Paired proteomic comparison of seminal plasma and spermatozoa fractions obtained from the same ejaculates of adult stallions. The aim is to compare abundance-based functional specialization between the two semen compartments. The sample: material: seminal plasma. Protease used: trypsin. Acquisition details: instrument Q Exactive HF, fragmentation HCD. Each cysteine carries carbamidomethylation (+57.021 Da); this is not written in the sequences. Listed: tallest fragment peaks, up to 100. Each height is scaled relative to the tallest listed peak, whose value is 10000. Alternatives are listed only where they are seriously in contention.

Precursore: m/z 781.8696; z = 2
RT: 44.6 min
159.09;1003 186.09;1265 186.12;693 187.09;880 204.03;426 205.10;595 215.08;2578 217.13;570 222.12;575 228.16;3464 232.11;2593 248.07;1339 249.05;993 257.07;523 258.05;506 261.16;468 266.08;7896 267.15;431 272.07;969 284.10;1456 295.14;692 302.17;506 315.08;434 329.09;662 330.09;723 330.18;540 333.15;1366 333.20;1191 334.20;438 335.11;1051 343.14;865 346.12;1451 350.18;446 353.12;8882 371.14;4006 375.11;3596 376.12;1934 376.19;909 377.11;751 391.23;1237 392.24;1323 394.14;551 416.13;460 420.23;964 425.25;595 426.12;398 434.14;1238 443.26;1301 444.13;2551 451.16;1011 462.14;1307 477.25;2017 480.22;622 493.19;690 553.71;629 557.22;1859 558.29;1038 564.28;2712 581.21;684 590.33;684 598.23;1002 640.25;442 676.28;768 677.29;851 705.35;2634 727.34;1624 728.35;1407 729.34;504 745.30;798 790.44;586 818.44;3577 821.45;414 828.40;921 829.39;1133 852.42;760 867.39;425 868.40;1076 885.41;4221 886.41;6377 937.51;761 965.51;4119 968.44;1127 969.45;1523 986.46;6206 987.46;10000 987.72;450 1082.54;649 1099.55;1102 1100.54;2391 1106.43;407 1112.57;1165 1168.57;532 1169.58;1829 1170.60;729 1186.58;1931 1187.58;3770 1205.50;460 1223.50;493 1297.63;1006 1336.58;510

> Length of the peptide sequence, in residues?
14 residues in total.

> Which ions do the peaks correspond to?
266.08 is y2, 965.51 is b9, 818.44 is b8, 705.35 is b7, 346.12 is internal-GQC, 248.07 is y2-H2O, 443.26 is b5, 434.14 is y4-NH3, 1112.57 is b10, 558.29 is b6, 451.16 is y4, 598.23 is y5, 376.19 is internal-LDF, 745.30 is y6, 937.51 is a9, 377.11 is y3-NH3, 493.19 is internal-FGQC, 581.21 is y5-NH3, 480.22 is internal-FFGQ, 425.25 is b5-H2O, 394.14 is y3, 330.18 is b4, 729.34 is b13 2+

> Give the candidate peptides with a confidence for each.
#1 SGGKLDFLFFGQCS (prob. 99%)

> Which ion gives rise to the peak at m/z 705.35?
The ion b7 accounts for m/z 705.35: the first 7 residues (SGGKLDF), charge 1+.